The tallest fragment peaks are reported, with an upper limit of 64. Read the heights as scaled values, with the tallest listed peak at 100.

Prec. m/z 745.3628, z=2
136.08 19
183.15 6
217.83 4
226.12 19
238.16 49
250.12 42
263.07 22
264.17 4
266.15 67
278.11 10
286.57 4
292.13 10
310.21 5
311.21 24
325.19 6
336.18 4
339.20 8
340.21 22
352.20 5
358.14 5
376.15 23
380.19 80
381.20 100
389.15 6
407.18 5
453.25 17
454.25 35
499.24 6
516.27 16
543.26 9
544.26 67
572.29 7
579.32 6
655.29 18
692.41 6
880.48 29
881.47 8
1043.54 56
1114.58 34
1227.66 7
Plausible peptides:
1. M(ox)DLAYGMLGSLFR [secure]
Mods: oxidation on M1
Monoisotopic mass: 1488.7105 Da
Matched intensity: 25%
Bond coverage: 6 of 12
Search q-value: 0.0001
Residues whose order the peaks leave open: M1-D2, G6-M7, G9-R13
Labelled peaks: 1043.54 y9; 1114.58 y10; 880.48 y8; 376.15 b3; 263.07 b2; 136.08 immonium Y; 292.13 internal AYG; 1227.66 y11; 692.41 y6; 579.32 y5; 358.14 b3-18

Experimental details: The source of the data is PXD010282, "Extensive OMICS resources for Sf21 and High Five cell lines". Organisms in this study: Spodoptera frugiperda and Trichoplusia ni. The sample: strain: High Five; material: cells; extract: tryptic peptides, high pH reversed-phase prefractionated; method: MaxQuant Andromeda peak list, HCD FTMS. For digestion, trypsin was used. Multiply charged fragments may be listed at their singly charged m/z, since the data were charge-deconvoluted.